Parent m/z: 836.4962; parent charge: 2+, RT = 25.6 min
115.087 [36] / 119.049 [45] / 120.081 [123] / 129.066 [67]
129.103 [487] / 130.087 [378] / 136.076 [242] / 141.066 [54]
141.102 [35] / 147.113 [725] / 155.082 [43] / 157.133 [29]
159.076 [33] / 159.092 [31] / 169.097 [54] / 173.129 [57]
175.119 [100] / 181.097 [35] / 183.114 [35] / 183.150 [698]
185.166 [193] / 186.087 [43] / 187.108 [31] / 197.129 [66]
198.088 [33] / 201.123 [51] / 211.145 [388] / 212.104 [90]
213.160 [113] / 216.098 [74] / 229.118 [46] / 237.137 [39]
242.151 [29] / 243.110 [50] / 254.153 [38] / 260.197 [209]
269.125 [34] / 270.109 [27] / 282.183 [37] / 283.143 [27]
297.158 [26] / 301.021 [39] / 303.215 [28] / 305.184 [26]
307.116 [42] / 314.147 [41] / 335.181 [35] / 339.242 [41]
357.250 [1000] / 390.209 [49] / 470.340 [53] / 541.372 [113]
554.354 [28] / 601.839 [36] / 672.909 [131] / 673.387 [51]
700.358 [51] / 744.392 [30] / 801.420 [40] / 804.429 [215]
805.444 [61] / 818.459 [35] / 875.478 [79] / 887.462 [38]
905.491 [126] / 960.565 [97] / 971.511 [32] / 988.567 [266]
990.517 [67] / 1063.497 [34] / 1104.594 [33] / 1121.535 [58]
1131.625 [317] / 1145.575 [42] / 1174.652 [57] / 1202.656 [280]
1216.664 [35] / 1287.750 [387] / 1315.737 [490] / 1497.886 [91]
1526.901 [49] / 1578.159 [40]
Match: VLDGPAPRPLDALPIK (90%)
Elemental formula: C77H130N20O21; Calculated mass: 1670.9719 Da; Intensity explained: 65%; Protein's organism: Nitrospira moscoviensis
Peaks accounted for:
y1-H2O	129.103
y1-NH3	130.087
internal PA-CO	141.102
y1	147.113
internal GP	155.082
internal PA	169.097
internal PL-CO	183.150
a2	185.166
internal LD-CO	201.123
internal PL	211.145
b2	213.160
internal LD	229.118
y2	260.197
internal DGP	270.109
internal ALP	282.183
y3-H2O	339.242
y3	357.250
y4	470.340
y5	541.372
b12 2+	601.839
y13 2+	672.909
b11	1131.625
b12	1202.656
a13	1287.750
b13	1315.737

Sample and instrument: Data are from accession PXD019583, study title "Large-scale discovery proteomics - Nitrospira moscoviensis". The material is from Nitrospira moscoviensis. The digestion used trypsin. These spectra were measured on Q Exactive.